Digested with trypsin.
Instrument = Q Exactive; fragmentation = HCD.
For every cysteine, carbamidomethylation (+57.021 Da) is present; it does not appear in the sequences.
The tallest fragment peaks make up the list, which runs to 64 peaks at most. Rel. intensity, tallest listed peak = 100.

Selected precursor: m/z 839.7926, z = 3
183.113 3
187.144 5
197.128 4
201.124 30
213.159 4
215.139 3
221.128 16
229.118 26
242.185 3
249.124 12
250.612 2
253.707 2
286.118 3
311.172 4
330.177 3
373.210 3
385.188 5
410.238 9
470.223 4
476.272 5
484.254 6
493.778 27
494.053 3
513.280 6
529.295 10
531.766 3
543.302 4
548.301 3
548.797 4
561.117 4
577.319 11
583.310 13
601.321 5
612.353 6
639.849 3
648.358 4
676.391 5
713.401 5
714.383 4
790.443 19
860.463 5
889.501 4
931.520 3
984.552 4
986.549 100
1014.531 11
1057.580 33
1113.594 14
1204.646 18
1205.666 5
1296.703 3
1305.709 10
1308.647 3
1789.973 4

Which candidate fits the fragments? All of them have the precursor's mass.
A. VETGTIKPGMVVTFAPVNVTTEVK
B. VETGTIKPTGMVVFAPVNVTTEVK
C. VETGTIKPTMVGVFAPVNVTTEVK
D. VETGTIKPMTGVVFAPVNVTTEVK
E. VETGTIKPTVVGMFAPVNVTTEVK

A. The number of matched b and y ions is 15 for A, 13 for B, 12 for C, 12 for D and 12 for E.

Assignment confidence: 99%
Peak identities: internal TI-CO = 187.144 | internal PV = 197.128 | a2 = 201.124 | internal TI = 215.139 | internal TF-CO = 221.128 | b2 = 229.118 | internal IK = 242.185 | internal TF = 249.124 | internal PVN = 311.172 | internal TGTI = 373.210 | internal PGMV = 385.188 | internal PVNV = 410.238 | b5-H2O = 470.223 | y4 = 476.272 | y9²⁺ = 493.778 | y10²⁺ = 529.295 | b11-H2O²⁺ = 548.301 | b11-NH3²⁺ = 548.797 | y5 = 577.319 | b6-H2O = 583.310 | b6 = 601.321 | b13-H2O²⁺ = 648.358 | y6 = 676.391 | y7 = 790.443 | y8 = 889.501 | y9 = 986.549 | b10 = 1014.531 | y10 = 1057.580 | b11 = 1113.594 | y11 = 1204.646 | b13-NH3 = 1296.703 | y12 = 1305.709